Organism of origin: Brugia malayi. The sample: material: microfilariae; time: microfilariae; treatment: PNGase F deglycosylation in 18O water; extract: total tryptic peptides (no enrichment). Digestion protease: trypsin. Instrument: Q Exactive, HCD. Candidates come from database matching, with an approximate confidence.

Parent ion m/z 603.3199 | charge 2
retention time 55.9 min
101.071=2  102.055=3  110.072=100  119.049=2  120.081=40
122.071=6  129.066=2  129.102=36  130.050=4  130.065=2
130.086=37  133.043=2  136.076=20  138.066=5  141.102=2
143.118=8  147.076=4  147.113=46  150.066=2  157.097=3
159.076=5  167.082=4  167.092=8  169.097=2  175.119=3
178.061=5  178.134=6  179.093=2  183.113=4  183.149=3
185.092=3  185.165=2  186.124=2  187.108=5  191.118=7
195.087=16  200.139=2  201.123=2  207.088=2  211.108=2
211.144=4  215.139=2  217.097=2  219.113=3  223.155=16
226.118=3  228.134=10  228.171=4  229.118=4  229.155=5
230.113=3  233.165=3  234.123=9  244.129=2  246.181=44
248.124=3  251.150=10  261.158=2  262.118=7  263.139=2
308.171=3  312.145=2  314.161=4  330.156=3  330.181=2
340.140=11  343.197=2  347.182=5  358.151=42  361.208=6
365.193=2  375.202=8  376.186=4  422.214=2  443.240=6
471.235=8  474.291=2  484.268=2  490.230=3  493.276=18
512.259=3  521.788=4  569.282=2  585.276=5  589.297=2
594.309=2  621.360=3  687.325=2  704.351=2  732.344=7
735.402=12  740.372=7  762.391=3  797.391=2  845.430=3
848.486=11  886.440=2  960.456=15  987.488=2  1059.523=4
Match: YGHINFIDVK
Reliability: almost certain
Modified residues: none | Chemical formula: C57H84N14O15 | Theoretical neutral mass: 1204.6241 Da | Precursor error: +1.0 ppm | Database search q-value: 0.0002 | Taxon: Brugia malayi
What each peak is: 110.072 = immonium H; 147.113 = y1; 246.181 = y2; 358.151 = b3; 120.081 = immonium F; 130.086 = y1-NH3; 129.102 = y1-H2O; 136.076 = immonium Y; 493.276 = y8++; 195.087 = GH internal; 223.155 = HI-CO internal; 960.456 = b8; 735.402 = y6; 848.486 = y7; 340.140 = b3-H2O; 251.150 = HI internal; 228.134 = IN internal; 234.123 = NF-CO internal; 471.235 = b4; 167.092 = GH-CO internal; 375.202 = INF internal; 732.344 = b6; 262.118 = NF internal; 361.208 = y3; 443.240 = a4; 229.155 = y2-NH3; 585.276 = b5; 228.171 = y2-H2O; 229.118 = ID internal; 1059.523 = b9; 376.186 = FID internal; 521.788 = y9++; 233.165 = FI-CO internal; 330.156 = a3; 308.171 = GHI internal; 490.230 = NFID internal; 845.430 = b7; 621.360 = y5; 512.259 = HINF internal; 704.351 = a6; 365.193 = HIN internal; 201.123 = ID-CO internal; 474.291 = y4; 484.268 = y8-H2O++; 594.309 = p-H2O++; 200.139 = IN-CO internal; 343.197 = y3-H2O; 261.158 = FI internal; 422.214 = GHIN internal